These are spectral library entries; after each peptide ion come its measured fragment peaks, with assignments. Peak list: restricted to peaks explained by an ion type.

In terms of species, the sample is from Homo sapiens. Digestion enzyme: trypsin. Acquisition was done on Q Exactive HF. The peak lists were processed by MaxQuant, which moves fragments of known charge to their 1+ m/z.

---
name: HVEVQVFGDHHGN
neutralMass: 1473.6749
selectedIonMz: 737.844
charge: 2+
msms:
  209.14: 100  # a2
  237.13: 63  # b2
  275.13: 15  # int HH
  327.14: 25  # y3
  348.17: 42  # b3-H2O
  366.18: 15  # b3
  465.25: 9  # b4
  593.31: 15  # b5
  1011.48: 17  # b9
  1238.56: 13  # y11
Estimated probability: 99%

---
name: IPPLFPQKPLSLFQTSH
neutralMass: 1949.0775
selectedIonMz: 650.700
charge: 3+
msms:
  156.08: 70  # y1
  183.15: 100  # a2
  211.14: 91  # b2
  225.10: 15  # y2-H2O
  243.11: 31  # y2
  308.20: 15  # b3
  344.16: 19  # y3
  354.21: 35  # int PQK
  358.21: 23  # int PLF
  455.19: 11  # y4-NH3
  455.27: 51  # int PPLF
  501.28: 11  # int FPQK
  570.32: 12  # y10-H2O++
  619.28: 28  # y5
  680.38: 13  # int PPLFPQ
  819.40: 29  # y7
  1029.54: 86  # y9
  1157.63: 16  # y10
  1382.75: 30  # y12
Estimated probability: 99%

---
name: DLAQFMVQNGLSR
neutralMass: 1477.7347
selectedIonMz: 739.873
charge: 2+
msms:
  171.11: 4  # int GL
  175.12: 16  # y1
  200.10: 19  # int AQ
  201.12: 87  # a2
  228.13: 9  # int VQ
  229.12: 57  # b2
  245.12: 5  # y2-NH3
  248.14: 9  # int QF-CO
  262.15: 9  # y2
  276.14: 6  # int QF
  300.16: 15  # b3
  347.17: 8  # int AQF
  375.24: 5  # y3
  428.22: 4  # b4
  432.26: 11  # y4
  529.27: 6  # y5-NH3
  546.30: 24  # y5
  575.28: 4  # b5
  657.33: 12  # y6-NH3
  674.36: 40  # y6
  756.40: 5  # y7-NH3
  773.43: 50  # y7
  887.45: 4  # y8-NH3
  904.47: 74  # y8
  1034.51: 4  # y9-NH3
  1051.53: 100  # y9
  1162.57: 17  # y10-NH3
  1179.60: 20  # y10
  1250.64: 13  # y11
Estimated probability: 99%